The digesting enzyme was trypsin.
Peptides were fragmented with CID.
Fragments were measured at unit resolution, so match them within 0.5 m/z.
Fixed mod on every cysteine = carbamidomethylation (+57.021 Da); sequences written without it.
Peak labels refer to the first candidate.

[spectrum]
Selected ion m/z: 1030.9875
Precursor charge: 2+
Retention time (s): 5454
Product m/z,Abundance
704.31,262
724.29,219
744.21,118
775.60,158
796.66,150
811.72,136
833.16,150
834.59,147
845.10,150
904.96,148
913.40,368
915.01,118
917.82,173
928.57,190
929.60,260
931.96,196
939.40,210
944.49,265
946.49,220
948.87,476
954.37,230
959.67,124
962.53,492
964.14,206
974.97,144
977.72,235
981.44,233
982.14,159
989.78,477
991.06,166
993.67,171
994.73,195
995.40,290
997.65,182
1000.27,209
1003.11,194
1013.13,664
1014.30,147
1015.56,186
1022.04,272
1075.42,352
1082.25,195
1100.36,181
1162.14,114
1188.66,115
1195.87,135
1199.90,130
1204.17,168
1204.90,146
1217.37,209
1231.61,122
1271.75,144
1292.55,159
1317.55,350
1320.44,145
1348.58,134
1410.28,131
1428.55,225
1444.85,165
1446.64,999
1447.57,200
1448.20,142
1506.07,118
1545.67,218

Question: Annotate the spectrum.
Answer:
ion	m/z
y6	704.31
y8	962.53
y9	1075.42
y10	1188.66
y11	1317.55
y12	1446.64
y13	1545.67
b7	744.21
b13	1428.55
parent-H2O++	1022.04
y12 iso1	1447.57

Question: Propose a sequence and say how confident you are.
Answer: LGCGQVEELIEEAEDELK
Probability: 0.99

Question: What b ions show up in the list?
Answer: b7 and b13.

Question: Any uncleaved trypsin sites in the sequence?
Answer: None present.